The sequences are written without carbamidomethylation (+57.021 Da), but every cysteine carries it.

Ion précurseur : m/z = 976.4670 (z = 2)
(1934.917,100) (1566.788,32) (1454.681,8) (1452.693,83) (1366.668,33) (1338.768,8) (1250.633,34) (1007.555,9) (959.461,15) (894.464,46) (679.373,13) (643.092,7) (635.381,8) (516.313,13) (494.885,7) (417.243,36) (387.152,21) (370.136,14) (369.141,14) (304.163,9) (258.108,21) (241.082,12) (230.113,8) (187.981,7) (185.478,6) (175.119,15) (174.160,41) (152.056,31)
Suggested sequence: QEELSDNELNTYVIER
Match confidence: confident, 99%
Mods: none | Elemental formula: C82H130N22O33 | Theoretical neutral mass: 1950.9171 Da | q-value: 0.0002 | From protein: DNA polymerase V (CELE_K04C2.2, Q21210) | Position in protein: 33-48 | Residues the ladder does not order: Q1-E2, S5-D6, N7-E8, N10-T11
Assigned peaks: y12 1452.69; y7 894.46; y3 417.24; y10 1250.63; b2 258.11; b3 387.15; y1 175.12; b3-18 369.14; y4 516.31; y5 679.37; b2-17 241.08; y2 304.16; y8 1007.56; a2 230.11

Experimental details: Sample source (organism): Caenorhabditis elegans. Recorded for this sample: material: whole worm lysate, RNA bait pulldown; time: gravid adult; medium: NGM plates with E. coli HB101. The proteins had been digested by trypsin. Mass spectrometer used: Q Exactive. Multiply charged fragments may be listed at their singly charged m/z, since the data were charge-deconvoluted.